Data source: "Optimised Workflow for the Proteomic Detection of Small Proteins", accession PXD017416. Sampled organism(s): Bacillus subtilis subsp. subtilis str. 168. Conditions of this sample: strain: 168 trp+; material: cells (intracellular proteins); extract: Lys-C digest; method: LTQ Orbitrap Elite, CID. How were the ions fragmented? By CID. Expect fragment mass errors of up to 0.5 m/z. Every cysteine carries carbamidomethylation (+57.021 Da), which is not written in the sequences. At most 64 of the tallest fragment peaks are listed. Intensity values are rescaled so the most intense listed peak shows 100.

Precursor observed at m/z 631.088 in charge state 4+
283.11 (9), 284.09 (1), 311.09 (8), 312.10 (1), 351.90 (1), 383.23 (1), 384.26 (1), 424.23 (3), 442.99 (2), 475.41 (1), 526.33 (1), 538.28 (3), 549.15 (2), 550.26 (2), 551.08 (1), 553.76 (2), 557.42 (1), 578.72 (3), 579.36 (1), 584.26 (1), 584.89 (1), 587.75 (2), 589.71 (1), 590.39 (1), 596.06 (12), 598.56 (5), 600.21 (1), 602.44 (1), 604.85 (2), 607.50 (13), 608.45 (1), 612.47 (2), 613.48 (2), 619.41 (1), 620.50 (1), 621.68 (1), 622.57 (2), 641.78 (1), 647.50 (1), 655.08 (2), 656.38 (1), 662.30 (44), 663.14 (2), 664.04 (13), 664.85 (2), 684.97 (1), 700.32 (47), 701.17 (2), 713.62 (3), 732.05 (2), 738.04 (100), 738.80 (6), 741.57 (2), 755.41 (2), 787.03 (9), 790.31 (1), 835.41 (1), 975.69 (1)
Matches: {"YFINPTGRFVIGGPQGDAGLTGRK": "high"}
Mods: none
Molecular formula: C114H177N33O32
Monoisotopic mass: 2520.3237 Da
Share of listed intensity explained: 79%
Protein: S-adenosylmethionine synthase (metK, P54419)
Species: Bacillus subtilis
Observed mass: 2520.323 Da
Peak identities: {"a2": 283.11, "b2": 311.09, "b3": 424.23, "b4": 538.28, "y12 2+": 578.72, "y18 3+": 596.06, "y13 2+": 607.50, "y20 3+": 662.30, "y14 2+": 664.04, "y21 3+": 700.32, "y15 2+": 713.62, "y22 3+": 738.04, "y16 2+ or y23 3+": 787.03}